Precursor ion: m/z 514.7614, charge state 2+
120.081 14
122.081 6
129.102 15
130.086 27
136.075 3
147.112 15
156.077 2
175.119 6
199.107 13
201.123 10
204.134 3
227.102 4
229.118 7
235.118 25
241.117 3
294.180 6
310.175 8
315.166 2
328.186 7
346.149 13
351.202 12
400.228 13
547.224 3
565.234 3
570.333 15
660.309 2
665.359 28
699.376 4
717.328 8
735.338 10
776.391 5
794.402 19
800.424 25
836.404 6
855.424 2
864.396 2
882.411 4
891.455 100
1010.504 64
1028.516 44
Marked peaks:
  147.112 y1+ +K
  294.180 y2+ +F
  351.202 y3+ +G
  665.359 y7+
  794.402 y8+ +E
  891.455 y9+ +P
  235.118 b2+ +HP
  565.234 b6+
  735.338 b8+ +IG
  882.411 b9+ +F
  129.102 y1-H2O+
  130.086 y1-NH3+
  776.391 y8-H2O+
  346.149 b3-H2O+
  547.224 b6-H2O+
  660.309 b7-H2O+
  717.328 b8-H2O+
  864.396 b9-H2O+
  1028.516 precursor+
  199.107 internal-PE-CO
  227.102 internal-PE
  315.166 internal-GSGI
  120.081 F immonium
Suggested sequence: HPEGSGIGFK
Match probability: 99%
Modified residues: none
Theoretical neutral mass: 1027.5087 Da
Mass error: -0.4 ppm
Explained intensity: 67%
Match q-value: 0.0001
Measured neutral mass: 1027.508 Da

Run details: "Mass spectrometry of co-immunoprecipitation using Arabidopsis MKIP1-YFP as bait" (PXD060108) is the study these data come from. The biological material was derived from Arabidopsis thaliana. Experimental condition: strain: Col-0; extract: anti-YFP co-immunoprecipitate. The proteins had been digested by trypsin. Data acquired on Q Exactive. Multiply charged fragments may be listed at their singly charged m/z, since the data were charge-deconvoluted.